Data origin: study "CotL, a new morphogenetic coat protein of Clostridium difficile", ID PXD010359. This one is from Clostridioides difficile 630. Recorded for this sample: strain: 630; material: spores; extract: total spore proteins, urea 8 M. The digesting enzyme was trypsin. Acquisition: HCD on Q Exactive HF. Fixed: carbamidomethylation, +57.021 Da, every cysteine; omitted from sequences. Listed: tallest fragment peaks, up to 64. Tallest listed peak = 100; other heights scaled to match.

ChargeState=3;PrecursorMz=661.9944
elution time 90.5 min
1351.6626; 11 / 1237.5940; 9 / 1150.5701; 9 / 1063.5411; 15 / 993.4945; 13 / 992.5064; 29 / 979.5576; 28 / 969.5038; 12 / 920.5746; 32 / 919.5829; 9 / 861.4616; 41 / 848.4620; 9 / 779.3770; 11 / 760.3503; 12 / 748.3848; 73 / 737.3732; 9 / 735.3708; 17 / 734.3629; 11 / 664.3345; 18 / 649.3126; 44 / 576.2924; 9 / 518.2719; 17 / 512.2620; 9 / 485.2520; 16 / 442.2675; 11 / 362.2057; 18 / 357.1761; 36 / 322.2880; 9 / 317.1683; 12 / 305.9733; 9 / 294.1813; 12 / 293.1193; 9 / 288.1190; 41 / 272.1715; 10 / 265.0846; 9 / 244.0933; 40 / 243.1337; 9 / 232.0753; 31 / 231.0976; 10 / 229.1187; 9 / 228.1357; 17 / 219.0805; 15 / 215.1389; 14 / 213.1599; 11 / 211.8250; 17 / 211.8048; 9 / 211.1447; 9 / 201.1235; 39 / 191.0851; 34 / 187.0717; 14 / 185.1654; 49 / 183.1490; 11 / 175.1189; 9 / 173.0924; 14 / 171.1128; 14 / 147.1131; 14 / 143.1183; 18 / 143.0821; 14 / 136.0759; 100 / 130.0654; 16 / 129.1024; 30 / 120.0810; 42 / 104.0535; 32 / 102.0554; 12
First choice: IGGEIYNSSAMIVMSHFK
How sure: high
Close rivals: none close
Calculated monoisotopic mass: 1982.9594 Da | Precursor error: +1.0 ppm | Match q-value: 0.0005 | Source protein: Ferredoxin (CD630_02950, Q18D37)
Peaks accounted for:
1351.6626; 11 [y12] / 1237.5940; 9 [y11] / 1150.5701; 9 [y10] / 1063.5411; 15 [y9] / 993.4945; 13 [?] / 992.5064; 29 [y8] / 979.5576; 28 [?] / 969.5038; 12 [?] / 920.5746; 32 [?] / 919.5829; 9 [?] / 861.4616; 41 [y7] / 848.4620; 9 [?] / 779.3770; 11 [?] / 760.3503; 12 [?] / 748.3848; 73 [y6] / 737.3732; 9 [?] / 735.3708; 17 [?] / 734.3629; 11 [?] / 664.3345; 18 [?] / 649.3126; 44 [y5] / 576.2924; 9 [?] / 518.2719; 17 [y4] / 512.2620; 9 [?] / 485.2520; 16 [?] / 442.2675; 11 [?] / 362.2057; 18 [?] / 357.1761; 36 [b4] / 322.2880; 9 [?] / 317.1683; 12 [?] / 305.9733; 9 [?] / 294.1813; 12 [y2] / 293.1193; 9 [?] / 288.1190; 41 [?] / 272.1715; 10 [?] / 265.0846; 9 [?] / 244.0933; 40 [GGE internal] / 243.1337; 9 [EI internal] / 232.0753; 31 [?] / 231.0976; 10 [?] / 229.1187; 9 [?] / 228.1357; 17 [b3] / 219.0805; 15 [MS internal] / 215.1389; 14 [EI-CO internal] / 213.1599; 11 [IV internal] / 211.8250; 17 [?] / 211.8048; 9 [?] / 211.1447; 9 [?] / 201.1235; 39 [?] / 191.0851; 34 [MS-CO internal] / 187.0717; 14 [GE internal] / 185.1654; 49 [IV-CO internal] / 183.1490; 11 [?] / 175.1189; 9 [?] / 173.0924; 14 [?] / 171.1128; 14 [b2] / 147.1131; 14 [y1] / 143.1183; 18 [a2] / 143.0821; 14 [?] / 136.0759; 100 [immonium Y] / 130.0654; 16 [?] / 129.1024; 30 [y1-H2O] / 120.0810; 42 [immonium F] / 104.0535; 32 [immonium M] / 102.0554; 12 [immonium E]